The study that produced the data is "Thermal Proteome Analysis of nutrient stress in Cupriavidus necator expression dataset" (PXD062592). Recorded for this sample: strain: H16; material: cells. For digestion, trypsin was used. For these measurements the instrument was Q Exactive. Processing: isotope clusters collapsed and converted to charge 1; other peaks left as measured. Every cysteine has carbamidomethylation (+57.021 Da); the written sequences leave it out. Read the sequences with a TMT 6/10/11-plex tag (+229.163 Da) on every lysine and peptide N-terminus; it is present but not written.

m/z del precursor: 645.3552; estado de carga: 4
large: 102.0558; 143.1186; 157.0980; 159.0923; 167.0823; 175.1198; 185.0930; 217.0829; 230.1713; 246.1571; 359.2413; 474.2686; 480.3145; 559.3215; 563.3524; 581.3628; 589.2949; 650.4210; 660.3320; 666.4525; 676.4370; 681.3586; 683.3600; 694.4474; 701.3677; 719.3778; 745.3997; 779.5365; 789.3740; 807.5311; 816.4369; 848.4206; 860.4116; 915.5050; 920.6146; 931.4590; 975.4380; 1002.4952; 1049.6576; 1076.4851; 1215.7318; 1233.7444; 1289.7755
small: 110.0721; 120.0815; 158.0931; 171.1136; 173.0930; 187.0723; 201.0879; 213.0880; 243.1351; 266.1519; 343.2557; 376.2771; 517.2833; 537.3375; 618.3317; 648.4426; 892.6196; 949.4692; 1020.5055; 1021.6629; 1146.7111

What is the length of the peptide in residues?
Length: 22 residues.

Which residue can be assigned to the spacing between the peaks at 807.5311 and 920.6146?
The spacing comes out at 113.0835. That corresponds to leucine or isoleucine (L/I), residue mass 113.0841.

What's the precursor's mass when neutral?
From (m/z − 1.00728) × 4 we get 2577.392 Da.

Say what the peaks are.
{"y1 +R": 175.1198, "y2 +A": 246.1571, "y3 +I": 359.2413, "y4 +D": 474.2686, "y5 +D": 589.2949, "y6 +A": 660.3320, "y7 +E": 789.3740, "y8 +A": 860.4116, "y9 +D": 975.4380, "y10 +T": 1076.4851, "b1 +I": 343.2557, "b2 +H": 480.3145, "b3 +T": 581.3628, "b4 +L": 694.4474, "b5 +I": 807.5311, "b6 +I": 920.6146, "b7 +E": 1049.6576, "b8 +P": 1146.7111, "b9 +S": 1233.7444, "y1-NH3": 158.0931, "b3-H2O": 563.3524, "b4-H2O": 676.4370, "b9-H2O": 1215.7318, "a4": 666.4525, "a5": 779.5365, "a6": 892.6196, "a7": 1021.6629, "internal-GL-CO": 143.1186, "internal-VG": 157.0980, "internal-PS-H2O": 167.0823, "internal-GL": 171.1136, "internal-AE-CO": 173.0930, "internal-PS": 185.0930, "internal-DA": 187.0723, "internal-AE": 201.0879, "internal-TD": 217.0829, "internal-IE": 243.1351, "immonium E": 102.0558, "immonium H": 110.0721, "tag ion": 230.1713}

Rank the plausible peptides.
IHTLIIEPSVGLTDAEADDIAR (secure)

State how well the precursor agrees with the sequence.
Theory gives m/z 645.3536; the error is then +2.5 ppm.